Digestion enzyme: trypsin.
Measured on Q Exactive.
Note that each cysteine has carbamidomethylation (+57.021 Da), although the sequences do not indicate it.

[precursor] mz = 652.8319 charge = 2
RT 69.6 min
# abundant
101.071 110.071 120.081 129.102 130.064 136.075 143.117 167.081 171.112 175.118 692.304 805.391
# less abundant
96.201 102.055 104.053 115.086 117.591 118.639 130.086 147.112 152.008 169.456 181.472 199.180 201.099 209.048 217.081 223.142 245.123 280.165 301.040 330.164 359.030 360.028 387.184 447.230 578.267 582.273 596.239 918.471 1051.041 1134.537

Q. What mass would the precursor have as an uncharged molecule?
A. M = (m/z − 1.00728) × 2 = 1303.649 Da.

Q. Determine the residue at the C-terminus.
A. Arginine, symbol R.

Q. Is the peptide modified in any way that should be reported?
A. None.

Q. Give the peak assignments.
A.
  175.118 y_1
  447.230 y_4
  578.267 y_5
  692.304 y_6
  805.391 y_7
  918.471 y_8
  1134.537 y_10
  171.112 b_2
  387.184 b_4
  143.117 a_2
  217.081 internal-TD
  330.164 internal-ITD
  104.053 imm(M)

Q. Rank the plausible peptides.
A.
  GITDILNMNGTR (near certain)

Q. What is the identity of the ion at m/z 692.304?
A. Assignment for m/z 692.304: y_6, i.e. the last 6 residues (NMNGTR), charge 1+.

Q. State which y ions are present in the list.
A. y1, y4, y5, y6, y7, y8 and y10.